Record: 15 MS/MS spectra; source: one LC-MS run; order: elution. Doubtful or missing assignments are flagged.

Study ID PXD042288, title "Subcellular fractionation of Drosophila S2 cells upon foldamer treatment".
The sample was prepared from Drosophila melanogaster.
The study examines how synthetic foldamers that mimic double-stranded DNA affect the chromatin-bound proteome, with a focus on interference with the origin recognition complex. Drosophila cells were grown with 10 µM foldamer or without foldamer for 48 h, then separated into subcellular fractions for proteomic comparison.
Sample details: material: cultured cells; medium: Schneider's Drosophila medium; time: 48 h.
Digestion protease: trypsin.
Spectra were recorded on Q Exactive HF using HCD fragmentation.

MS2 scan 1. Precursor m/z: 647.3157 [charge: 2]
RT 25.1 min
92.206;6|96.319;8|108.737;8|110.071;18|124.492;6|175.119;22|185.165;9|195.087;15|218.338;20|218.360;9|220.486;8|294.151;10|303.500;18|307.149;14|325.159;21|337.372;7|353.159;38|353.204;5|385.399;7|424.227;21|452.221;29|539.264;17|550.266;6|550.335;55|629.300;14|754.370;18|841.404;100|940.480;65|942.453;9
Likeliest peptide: GTGHVSSTYVER selected as M+1, 80%
Assignments: 110.071 (imm(H)) | 175.119 (y1) | 195.087 (internal-GH) | 353.159 (b4) | 452.221 (b5) | 539.264 (b6) | 754.370 (y6) | 841.404 (y7) | 940.480 (y8)

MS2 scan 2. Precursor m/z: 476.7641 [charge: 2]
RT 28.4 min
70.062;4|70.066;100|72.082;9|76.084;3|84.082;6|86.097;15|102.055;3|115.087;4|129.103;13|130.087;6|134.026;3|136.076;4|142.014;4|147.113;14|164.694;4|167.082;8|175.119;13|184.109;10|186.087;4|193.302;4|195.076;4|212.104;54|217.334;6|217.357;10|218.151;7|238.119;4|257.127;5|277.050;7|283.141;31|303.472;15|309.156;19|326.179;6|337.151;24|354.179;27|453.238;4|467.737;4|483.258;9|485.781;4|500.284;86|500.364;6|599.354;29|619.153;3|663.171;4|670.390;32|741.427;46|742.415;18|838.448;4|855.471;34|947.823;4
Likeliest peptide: PNAAVPVER, 99%
Mods: none
Precursor error: -0.1 ppm
Explained intensity: 71%
Bond coverage: 6 of 8
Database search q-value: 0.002
Protein match: Adenylate kinase 2 (Ak2, Q9U915)
Assignments: 70.066 (imm(P)) | 72.082 (imm(V)) | 102.055 (imm(E)) | 175.119 (y1) | 184.109 (a2) | 186.087 (internal-NA) | 195.076 (b2-17) | 212.104 (b2) | 257.127 (internal-NAA) | 283.141 (b3) | 337.151 (b4-17) | 354.179 (b4) | 483.258 (y4-17) | 500.284 (y4) | 599.354 (y5) | 670.390 (y6) | 741.427 (y7) | 838.448 (y8-17) | 855.471 (y8)

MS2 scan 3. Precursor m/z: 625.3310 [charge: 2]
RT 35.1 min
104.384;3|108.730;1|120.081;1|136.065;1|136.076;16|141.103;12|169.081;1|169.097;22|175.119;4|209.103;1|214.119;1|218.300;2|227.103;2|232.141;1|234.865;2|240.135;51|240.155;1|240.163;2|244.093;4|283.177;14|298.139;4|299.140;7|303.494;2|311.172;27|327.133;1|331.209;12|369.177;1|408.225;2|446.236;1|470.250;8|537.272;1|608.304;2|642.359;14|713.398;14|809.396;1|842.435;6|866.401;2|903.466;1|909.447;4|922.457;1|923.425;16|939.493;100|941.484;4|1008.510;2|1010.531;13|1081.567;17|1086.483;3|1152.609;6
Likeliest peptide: PAAAPEAPVDVGR, 99%
Mods: none
Precursor error: +1.0 ppm
Explained intensity: 81%
Bond coverage: 11 of 12
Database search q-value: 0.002
Protein match: AaRS-interacting multifunctional protein 1 (AIMP1, A1Z7K8)
Assignments: 141.103 (a2) | 169.097 (b2) | 175.119 (y1) | 214.119 (internal-AAA) | 227.103 (internal-PE) | 232.141 (y2) | 240.135 (b3) | 283.177 (a4) | 298.139 (internal-APE) | 311.172 (b4) | 331.209 (y3) | 369.177 (internal-AAPE) | 408.225 (b5) | 446.236 (y4) | 470.250 (y9^2+) | 537.272 (b6) | 608.304 (b7) | 642.359 (y6) | 713.398 (y7) | 842.435 (y8) | 922.457 (y9-17) | 939.493 (y9) | 1010.531 (y10) | 1081.567 (y11) | 1152.609 (y12)

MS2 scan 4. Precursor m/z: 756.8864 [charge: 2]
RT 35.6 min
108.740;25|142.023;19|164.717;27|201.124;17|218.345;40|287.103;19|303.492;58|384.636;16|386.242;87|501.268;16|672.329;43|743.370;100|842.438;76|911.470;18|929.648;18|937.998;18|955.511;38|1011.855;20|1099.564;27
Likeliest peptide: LANDGSLVAGNDPAAK, 90%
Mods: none
Precursor error: +0.2 ppm
Explained intensity: 59%
Bond coverage: 7 of 15
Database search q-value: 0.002
Protein match: Large subunit GTPase 1 homolog (Ns3, Q9W590)
Assignments: 201.124 (y2-17) | 386.242 (y4) | 501.268 (y5) | 672.329 (y7) | 743.370 (y8) | 842.438 (y9) | 955.511 (y10) | 1099.564 (y12)

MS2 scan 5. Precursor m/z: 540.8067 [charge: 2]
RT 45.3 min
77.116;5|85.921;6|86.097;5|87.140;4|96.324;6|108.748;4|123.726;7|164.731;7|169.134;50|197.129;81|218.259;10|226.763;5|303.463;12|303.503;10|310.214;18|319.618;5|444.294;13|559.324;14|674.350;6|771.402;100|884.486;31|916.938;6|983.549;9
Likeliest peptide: PVLPDDGVLR, 99%
Mods: none
Precursor error: +1.2 ppm
Explained intensity: 79%
Bond coverage: 6 of 9
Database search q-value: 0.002
Protein match: Glutathione S transferase O3 (GstO3, Q9VSL2)
Assignments: 86.097 (imm(L/I)) | 169.134 (a2) | 197.129 (b2) | 310.214 (b3) | 444.294 (y4) | 559.324 (y5) | 674.350 (y6) | 771.402 (y7) | 884.486 (y8) | 983.549 (y9)

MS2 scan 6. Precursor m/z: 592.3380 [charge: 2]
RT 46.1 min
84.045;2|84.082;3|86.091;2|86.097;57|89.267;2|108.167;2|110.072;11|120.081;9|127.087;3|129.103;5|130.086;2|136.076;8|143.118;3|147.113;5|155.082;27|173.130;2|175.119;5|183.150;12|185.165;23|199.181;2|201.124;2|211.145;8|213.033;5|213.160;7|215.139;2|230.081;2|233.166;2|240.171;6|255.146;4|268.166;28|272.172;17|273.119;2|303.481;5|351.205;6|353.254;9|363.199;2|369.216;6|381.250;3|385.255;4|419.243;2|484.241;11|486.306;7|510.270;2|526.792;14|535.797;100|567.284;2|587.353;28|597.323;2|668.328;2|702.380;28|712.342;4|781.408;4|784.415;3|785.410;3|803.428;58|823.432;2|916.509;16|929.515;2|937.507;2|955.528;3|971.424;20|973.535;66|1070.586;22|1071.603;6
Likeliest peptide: IPGLTDTTIPR, 99%
Mods: none
Precursor error: +0.5 ppm
Explained intensity: 77%
Bond coverage: 10 of 10
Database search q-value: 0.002
Assignments: 86.097 (imm(L/I)) | 127.087 (internal-PG-28) | 155.082 (internal-PG) | 175.119 (y1) | 183.150 (a2) | 211.145 (b2) | 215.139 (internal-LT) | 240.171 (a3) | 255.146 (y2-17) | 268.166 (b3) | 272.172 (y2) | 353.254 (a4) | 369.216 (internal-PGLT) | 381.250 (b4) | 385.255 (y3) | 484.241 (internal-PGLTD) | 486.306 (y4) | 526.792 (y10-18^2+) | 535.797 (y10^2+) | 587.353 (y5) | 597.323 (b6) | 702.380 (y6) | 781.408 (b8-18) | 785.410 (y7-18) | 803.428 (y7) | 916.509 (y8) | 955.528 (y9-18) | 973.535 (y9) | 1070.586 (y10)

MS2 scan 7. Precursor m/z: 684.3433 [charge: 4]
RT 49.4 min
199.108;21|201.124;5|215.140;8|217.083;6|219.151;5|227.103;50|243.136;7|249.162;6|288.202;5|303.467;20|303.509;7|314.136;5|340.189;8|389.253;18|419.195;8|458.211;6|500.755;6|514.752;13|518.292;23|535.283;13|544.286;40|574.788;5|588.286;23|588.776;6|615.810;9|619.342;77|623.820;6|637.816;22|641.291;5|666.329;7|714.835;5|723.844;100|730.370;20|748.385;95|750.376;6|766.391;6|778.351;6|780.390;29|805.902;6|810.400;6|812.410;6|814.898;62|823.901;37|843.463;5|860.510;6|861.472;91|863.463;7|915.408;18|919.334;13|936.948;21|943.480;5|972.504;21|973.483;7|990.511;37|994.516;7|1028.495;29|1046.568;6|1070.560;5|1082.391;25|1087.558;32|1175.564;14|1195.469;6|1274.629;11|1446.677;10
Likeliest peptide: TDISSHHHIFVGDLSPEIETETLR selected as M+1, 99%
Mods: none
Explained intensity: 85%
Bond coverage: 18 of 23
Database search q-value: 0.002
Protein match: RE71384p (Rox8, Q8SZP5)
Assignments: 199.108 (internal-PE-28) | 201.124 (internal-IS) | 215.140 (internal-TL) | 217.083 (b2) | 227.103 (internal-PE) | 243.136 (internal-EI) | 288.202 (y2) | 314.136 (internal-SPE) | 340.189 (internal-PEI) | 389.253 (y3) | 419.195 (internal-FVGD) | 458.211 (b8^2+) | 514.752 (b9^2+) | 518.292 (y4) | 535.283 (y9-18^2+) | 544.286 (y9^2+) | 588.286 (b10^2+) | 619.342 (y5) | 637.816 (b11^2+) | 641.291 (b6) | 666.329 (b12^2+) | 714.835 (b13-18^2+) | 723.844 (b13^2+) | 730.370 (y13^2+) | 748.385 (y6) | 778.351 (b7) | 780.390 (b14^2+) | 814.898 (b15-18^2+) | 823.901 (b15^2+) | 843.463 (y7-18) | 861.472 (y7) | 915.408 (b8) | 936.948 (b17^2+) | 972.504 (y8-18) | 973.483 (y8-17) | 990.511 (y8) | 1028.495 (b9) | 1087.558 (y9) | 1175.564 (b10) | 1274.629 (b11) | 1446.677 (b13)

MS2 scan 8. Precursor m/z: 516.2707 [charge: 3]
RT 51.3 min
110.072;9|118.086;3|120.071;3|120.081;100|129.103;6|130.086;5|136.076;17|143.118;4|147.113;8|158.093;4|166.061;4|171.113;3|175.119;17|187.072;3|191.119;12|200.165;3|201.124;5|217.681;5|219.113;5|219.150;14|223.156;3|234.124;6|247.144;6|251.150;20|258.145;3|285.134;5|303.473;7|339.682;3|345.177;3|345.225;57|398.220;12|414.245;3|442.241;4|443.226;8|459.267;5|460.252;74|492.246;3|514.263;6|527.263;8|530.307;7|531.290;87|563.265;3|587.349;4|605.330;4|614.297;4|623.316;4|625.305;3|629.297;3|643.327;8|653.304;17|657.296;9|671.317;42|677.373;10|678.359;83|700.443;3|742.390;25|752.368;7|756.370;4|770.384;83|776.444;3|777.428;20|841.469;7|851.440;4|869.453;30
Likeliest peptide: LHFESGVVFAN(+0.98)GIR, 99%
Mods: deamidation on N11
Precursor error: -2.4 ppm
Explained intensity: 83%
Bond coverage: 11 of 13
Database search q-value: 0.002
Protein match: RE21095p (GstE6, Q7JZM3)
Assignments: 110.072 (imm(H)) | 120.081 (imm(F)) | 143.118 (internal-GI-28) | 158.093 (y1-17) | 171.113 (internal-GI) | 175.119 (y1) | 187.072 (internal-AN(+0.98)) | 191.119 (internal-FA-28) | 219.113 (internal-FA) | 219.150 (internal-VF-28) | 223.156 (a2) | 247.144 (internal-VF) | 251.150 (b2) | 285.134 (internal-HF) | 339.682 (y6^2+) | 345.225 (y3) | 398.220 (b3) | 442.241 (y4-18) | 443.226 (y4-17) | 460.252 (y4) | 514.263 (y5-17) | 527.263 (b4) | 531.290 (y5) | 614.297 (b5) | 653.304 (b6-18) | 671.317 (b6) | 678.359 (y6) | 742.390 (a7) | 752.368 (b7-18) | 770.384 (b7) | 777.428 (y7) | 851.440 (b8-18) | 869.453 (b8)

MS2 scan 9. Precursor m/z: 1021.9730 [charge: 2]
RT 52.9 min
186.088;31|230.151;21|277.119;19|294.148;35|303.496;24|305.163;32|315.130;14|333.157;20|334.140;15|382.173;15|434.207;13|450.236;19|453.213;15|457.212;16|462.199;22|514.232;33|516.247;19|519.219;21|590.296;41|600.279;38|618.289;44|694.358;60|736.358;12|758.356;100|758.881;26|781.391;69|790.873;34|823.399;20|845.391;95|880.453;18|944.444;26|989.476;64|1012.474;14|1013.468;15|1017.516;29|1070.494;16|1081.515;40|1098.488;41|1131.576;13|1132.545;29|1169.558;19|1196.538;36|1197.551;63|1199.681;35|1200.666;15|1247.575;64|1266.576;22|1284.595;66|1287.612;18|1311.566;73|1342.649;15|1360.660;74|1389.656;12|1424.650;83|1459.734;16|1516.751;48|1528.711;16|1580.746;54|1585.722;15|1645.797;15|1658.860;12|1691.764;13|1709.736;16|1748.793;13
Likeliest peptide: GGAFEGVIDDHVSPFGYM(+15.99)K selected as M+1, 99%
Mods: oxidation on M18
Explained intensity: 86%
Bond coverage: 14 of 18
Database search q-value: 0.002
Protein match: AT21416p (Past1, Q8T8W3)
Assignments: 186.088 (b3) | 230.151 (y2-64) | 277.119 (y2-17) | 294.148 (y2) | 305.163 (a4) | 333.157 (b4) | 334.140 (internal-FEG) | 434.207 (a5) | 450.236 (y4-64) | 457.212 (y3) | 462.199 (b5) | 514.232 (y4) | 519.219 (b6) | 590.296 (a7) | 600.279 (b7-18) | 618.289 (b7) | 694.358 (y6-64) | 758.356 (y6) | 758.881 (y14-64^2+) | 781.391 (y7-64) | 790.873 (y14^2+) | 845.391 (y7) | 880.453 (y8-64) | 944.444 (y8) | 989.476 (parent-64^2+) | 1012.474 (parent-18^2+) | 1017.516 (y9-64) | 1070.494 (a11) | 1081.515 (y9) | 1098.488 (b11) | 1132.545 (y10-64) | 1169.558 (a12) | 1196.538 (y10) | 1197.551 (b12) | 1247.575 (y11-64) | 1266.576 (b13-18) | 1284.595 (b13) | 1311.566 (y11) | 1360.660 (y12-64) | 1424.650 (y12) | 1516.751 (y14-64) | 1528.711 (b15) | 1580.746 (y14) | 1585.722 (b16) | 1645.797 (y15-64) | 1691.764 (y15-18) | 1748.793 (b17)

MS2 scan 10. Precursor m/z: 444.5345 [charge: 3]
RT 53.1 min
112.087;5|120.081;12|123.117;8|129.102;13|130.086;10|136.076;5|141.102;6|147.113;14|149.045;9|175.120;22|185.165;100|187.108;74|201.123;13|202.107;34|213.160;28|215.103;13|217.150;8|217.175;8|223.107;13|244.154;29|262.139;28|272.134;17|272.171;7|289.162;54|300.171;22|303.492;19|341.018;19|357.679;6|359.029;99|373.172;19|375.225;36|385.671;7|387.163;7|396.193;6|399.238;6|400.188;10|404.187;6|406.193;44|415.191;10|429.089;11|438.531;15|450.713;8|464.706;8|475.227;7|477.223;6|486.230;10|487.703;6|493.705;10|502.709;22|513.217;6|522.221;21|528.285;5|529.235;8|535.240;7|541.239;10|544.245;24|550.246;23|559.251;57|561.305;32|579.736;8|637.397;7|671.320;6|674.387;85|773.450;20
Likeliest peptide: no peptide assigned

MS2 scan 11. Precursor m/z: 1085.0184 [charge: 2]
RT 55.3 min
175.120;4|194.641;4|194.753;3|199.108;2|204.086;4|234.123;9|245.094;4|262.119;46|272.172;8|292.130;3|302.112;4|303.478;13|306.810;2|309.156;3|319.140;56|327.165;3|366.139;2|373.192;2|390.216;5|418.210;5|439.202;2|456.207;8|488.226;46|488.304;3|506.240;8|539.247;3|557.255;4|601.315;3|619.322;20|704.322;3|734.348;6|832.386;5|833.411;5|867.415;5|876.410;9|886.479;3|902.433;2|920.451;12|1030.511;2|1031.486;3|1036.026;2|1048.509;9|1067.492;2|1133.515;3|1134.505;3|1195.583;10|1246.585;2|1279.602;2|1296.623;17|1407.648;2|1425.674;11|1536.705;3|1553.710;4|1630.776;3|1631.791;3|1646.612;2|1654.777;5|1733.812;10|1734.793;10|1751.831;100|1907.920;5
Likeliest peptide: NFGVPTQETFQSVDLW(+15.99)ER, 75%
Assignments: 175.120 (y1) | 199.108 (internal-PT) | 234.123 (a2) | 245.094 (b2-17) | 262.119 (b2) | 302.112 (b3-17) | 309.156 (internal-PTQ-18) | 319.140 (b3) | 327.165 (internal-PTQ) | 390.216 (a4) | 418.210 (b4) | 456.207 (internal-PTQE) | 488.226 (y3-18) | 506.240 (y3) | 557.255 (internal-PTQET) | 601.315 (y4-18) | 619.322 (y4) | 734.348 (y5) | 833.411 (y6) | 867.415 (y14-18^2+) | 876.410 (y14^2+) | 902.433 (y7-18) | 920.451 (y7) | 1030.511 (y8-18) | 1031.486 (y8-17) | 1048.509 (y8) | 1195.583 (y9) | 1279.602 (y10-17) | 1296.623 (y10) | 1407.648 (y11-18) | 1425.674 (y11) | 1536.705 (y12-17) | 1553.710 (y12) | 1654.777 (y13) | 1733.812 (y14-18) | 1734.793 (y14-17) | 1751.831 (y14) | 1907.920 (y16)

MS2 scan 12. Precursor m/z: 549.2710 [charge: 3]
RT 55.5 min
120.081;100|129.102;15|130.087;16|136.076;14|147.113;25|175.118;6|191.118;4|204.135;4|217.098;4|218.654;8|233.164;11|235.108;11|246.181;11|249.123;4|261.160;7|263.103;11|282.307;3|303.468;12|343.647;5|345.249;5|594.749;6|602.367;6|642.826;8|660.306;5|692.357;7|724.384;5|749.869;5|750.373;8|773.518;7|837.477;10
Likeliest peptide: FDVSQYAPEEIVVK plus a sodium ion in place of a proton (+21.982 Da), site not determined, 40%
Assignments: 120.081 (imm(F)) | 129.102 (y1-18) | 130.087 (y1-17) | 136.076 (imm(Y)) | 147.113 (y1) | 235.108 (a2) | 246.181 (y2) | 263.103 (b2) | 345.249 (y3) | 642.826 (y11^2+) | 692.357 (y12^2+) | 749.869 (y13^2+) | 750.373 (y13^2+ isotope)

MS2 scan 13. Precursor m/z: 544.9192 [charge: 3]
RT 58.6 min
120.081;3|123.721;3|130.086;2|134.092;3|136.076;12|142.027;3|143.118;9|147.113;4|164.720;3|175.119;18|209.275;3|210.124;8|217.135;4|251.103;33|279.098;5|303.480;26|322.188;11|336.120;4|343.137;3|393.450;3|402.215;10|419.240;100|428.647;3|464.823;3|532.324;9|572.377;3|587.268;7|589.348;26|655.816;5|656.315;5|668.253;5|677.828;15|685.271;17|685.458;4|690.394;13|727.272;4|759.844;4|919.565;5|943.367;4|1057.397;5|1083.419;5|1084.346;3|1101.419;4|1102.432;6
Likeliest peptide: DYGVLDEETGIPFR and a sodium ion in place of a proton (+21.982 Da), position not fixed by the fragments, 90%
Assignments: 120.081 (imm(F)) | 136.076 (imm(Y)) | 175.119 (y1) | 210.124 (y3^2+) | 251.103 (a2) | 279.098 (b2) | 322.188 (y2) | 336.120 (b3) | 402.215 (y3-17) | 419.240 (y3) | 532.324 (y4) | 589.348 (y5) | 677.828 (y12^2+) | 690.394 (y6) | 943.367 (b8) | 1083.419 (b10-18)

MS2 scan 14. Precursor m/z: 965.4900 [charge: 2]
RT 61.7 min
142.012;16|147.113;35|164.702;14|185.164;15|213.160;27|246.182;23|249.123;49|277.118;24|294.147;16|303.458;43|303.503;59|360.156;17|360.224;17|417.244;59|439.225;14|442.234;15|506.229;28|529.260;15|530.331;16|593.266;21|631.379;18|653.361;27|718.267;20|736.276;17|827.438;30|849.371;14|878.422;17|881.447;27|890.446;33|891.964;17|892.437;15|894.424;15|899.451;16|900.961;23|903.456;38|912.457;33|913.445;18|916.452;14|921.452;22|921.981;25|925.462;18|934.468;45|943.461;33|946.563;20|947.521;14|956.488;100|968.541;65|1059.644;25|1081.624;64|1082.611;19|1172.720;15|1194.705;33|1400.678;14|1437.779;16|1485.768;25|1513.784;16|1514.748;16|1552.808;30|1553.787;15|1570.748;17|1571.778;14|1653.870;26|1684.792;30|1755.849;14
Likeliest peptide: no confident match

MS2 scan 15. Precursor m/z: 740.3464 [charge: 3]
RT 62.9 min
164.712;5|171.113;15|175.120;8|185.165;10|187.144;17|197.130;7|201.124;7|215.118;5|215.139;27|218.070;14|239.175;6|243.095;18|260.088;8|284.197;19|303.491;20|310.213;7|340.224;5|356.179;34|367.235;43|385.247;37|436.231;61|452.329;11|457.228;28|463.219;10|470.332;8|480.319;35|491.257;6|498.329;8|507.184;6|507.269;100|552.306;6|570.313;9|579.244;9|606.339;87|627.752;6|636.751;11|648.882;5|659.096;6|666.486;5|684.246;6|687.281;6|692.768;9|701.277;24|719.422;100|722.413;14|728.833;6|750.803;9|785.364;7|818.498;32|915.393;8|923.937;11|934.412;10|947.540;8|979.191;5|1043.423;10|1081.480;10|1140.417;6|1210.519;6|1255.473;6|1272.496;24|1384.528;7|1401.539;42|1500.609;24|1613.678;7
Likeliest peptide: DGSLNYIEENDEVLVAGFGR and a sodium ion in place of a proton (+21.982 Da), position not fixed by the fragments, 90%
Protein match: Small ribosomal subunit protein uS12 (RpS23, Q8T3U2)
Assignments: 171.113 (internal-VA) | 175.120 (y1) | 201.124 (internal-SL) | 215.118 (y2-17) | 260.088 (b3) | 284.197 (internal-LVA) | 436.231 (y4) | 457.228 (internal-DEVL) | 507.269 (y5) | 606.339 (y6) | 719.422 (y7) | 728.833 (y13^2+) | 785.364 (y14^2+) | 818.498 (y8) | 923.937 (y16^2+) | 947.540 (y9) | 1043.423 (b9) | 1255.473 (b11-17) | 1272.496 (b11) | 1384.528 (b12-17) | 1401.539 (b12) | 1500.609 (b13) | 1613.678 (b14)